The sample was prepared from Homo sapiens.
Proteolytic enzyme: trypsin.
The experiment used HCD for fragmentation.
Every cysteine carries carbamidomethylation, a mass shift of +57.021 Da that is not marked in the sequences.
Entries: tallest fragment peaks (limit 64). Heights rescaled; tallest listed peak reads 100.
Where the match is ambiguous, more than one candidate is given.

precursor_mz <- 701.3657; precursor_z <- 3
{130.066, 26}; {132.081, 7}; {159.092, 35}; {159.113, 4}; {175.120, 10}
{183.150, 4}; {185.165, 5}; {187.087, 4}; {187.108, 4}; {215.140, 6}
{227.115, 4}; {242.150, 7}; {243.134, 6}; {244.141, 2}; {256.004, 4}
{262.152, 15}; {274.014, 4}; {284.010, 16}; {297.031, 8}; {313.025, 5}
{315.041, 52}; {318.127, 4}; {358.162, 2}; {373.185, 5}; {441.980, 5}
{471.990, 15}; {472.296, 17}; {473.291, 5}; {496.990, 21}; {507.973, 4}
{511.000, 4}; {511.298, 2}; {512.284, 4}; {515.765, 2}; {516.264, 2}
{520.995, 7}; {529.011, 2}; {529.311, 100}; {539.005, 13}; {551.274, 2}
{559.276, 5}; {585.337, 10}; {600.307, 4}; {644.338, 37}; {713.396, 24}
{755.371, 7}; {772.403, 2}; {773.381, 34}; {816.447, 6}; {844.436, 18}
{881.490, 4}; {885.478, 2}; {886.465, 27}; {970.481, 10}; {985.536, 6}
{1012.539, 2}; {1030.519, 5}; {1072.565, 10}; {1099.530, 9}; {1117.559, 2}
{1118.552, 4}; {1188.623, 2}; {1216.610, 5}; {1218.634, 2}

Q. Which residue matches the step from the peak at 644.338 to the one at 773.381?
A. Peak-to-peak difference 129.043; matches glutamine (Q) with deamidation, residue mass 129.043.

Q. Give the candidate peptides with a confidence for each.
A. SREVLQMWSVLQ[+0.9840]DGPISR
Chance of being right: 0.99

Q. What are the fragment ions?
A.
ion	m/z
y5	529.311
y6	644.338
imm W	159.092
y7	773.381
y8	886.465
b6	713.396
b7	844.436
y2	262.152
b5	585.337
y10	1072.565
y1	175.120
b9-H2O	1099.530
int. LQ	242.150
y7-H2O	755.371
a7	816.447
int. LQ[+0.9840]-CO	215.140
y9	985.536
int. LQ[+0.9840]	243.134
b8	1030.519
b10	1216.610
b3	373.185
b9++	559.276
int. SV-CO	159.113
int. SV	187.108
int. MW	318.127
b2-NH3	227.115
y5-NH3	512.284
b9	1117.559
y5-H2O	511.298
int. LQ[+0.9840]D	358.162
b8++ 13C	516.264
a10	1188.623
b2	244.141
b8++	515.765

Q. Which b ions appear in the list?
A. b2, b3, b5, b6, b7, b8, b9 and b10.

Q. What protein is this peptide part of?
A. KICSTOR complex protein kaptin (KPTN, Q9Y664), residues 235 to 252.

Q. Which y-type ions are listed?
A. y1, y2, y5, y6, y7, y8, y9 and y10.